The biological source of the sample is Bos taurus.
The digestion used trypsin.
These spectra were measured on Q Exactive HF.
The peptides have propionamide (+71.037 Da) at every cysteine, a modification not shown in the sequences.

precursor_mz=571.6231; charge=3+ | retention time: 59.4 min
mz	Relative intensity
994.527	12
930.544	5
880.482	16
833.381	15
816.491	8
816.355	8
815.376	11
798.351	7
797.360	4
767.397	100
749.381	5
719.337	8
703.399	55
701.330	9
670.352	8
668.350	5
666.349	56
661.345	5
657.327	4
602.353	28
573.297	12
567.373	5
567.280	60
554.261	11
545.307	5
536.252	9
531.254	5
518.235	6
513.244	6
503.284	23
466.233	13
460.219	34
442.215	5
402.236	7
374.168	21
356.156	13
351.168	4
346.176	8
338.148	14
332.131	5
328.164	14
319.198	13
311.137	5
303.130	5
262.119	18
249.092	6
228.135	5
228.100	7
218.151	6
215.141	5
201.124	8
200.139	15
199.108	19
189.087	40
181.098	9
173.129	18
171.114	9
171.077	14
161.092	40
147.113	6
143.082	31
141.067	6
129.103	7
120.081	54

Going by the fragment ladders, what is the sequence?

Precursor m/z 571.6231, charge 3+, neutral mass 1711.847 Da.

y series, read from the C-terminus, beginning at water plus a proton (19.018):
y1 147.113: +128.095 = K
y2 218.151: +71.038 = A
y3 319.198: +101.047 = T
y4 466.233: +147.035 = M(+15.99)
y5 567.280: +101.047 = T
y6 666.349: +99.069 = V
y7 767.397: +101.048 = T
y8 880.482: +113.085 = L/I
y9 994.527: +114.045 = N
Going from the last y ion to the whole peptide (MH+): 718.33 = a gap of unknown composition

b ladder as read from the N-terminus, with a proton (1.007) as the base:
b2 189.087: +188.080 = tentatively G + M, or S + T, order unknown
b(n) 303.130: +114.043 = a gap consistent with N, or G + G
b(n) 374.168: +71.038 = A
b(n) 719.337: +345.169 = a gap of unknown composition
b(n) 833.381: +114.044 = N

Sequence with mass gaps: <gap 188.080><gap 114.043>A<gap 345.169>NLTVTM[+15.9949]TAK. Read L as L or I.

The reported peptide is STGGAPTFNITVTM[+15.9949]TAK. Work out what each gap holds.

188.080 = ST (calculated 188.080)
114.043 = GG (calculated 114.043)
345.169 = PTF (calculated 345.169)
Peptide mass: 1711.845 Da (calculated).

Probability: 99%
Assigned peaks: 147.113 [y1], 218.151 [y2], 319.198 [y3], 466.233 [y4], 567.280 [y5], 666.349 [y6], 767.397 [y7], 880.482 [y8], 994.527 [y9], 670.352 [y12^2], 189.087 [b2], 303.130 [b4], 374.168 [b5], 719.337 [b8], 833.381 [b9], 129.103 [y1-18], 200.139 [y2-18], 201.124 [y2-17], 402.236 [y4-64], 503.284 [y5-64], 602.353 [y6-64], 703.399 [y7-64], 749.381 [y7-18], 661.345 [y12-18^2], 171.077 [b2-18], 228.100 [b3-18], 356.156 [b5-18], 554.261 [b7-18], 701.330 [b8-18], 815.376 [b9-18], 816.355 [b9-17], 161.092 [a2], 171.114 [int PT-28], 181.098 [int PT-18], 199.108 [int PT], 215.141 [int IT], 228.135 [int NI], 249.092 [int TM[+15.9949]], 262.119 [int FN], 328.164 [int PTF-18], 346.176 [int PTF], 460.219 [int PTFN], 120.081 [immonium F]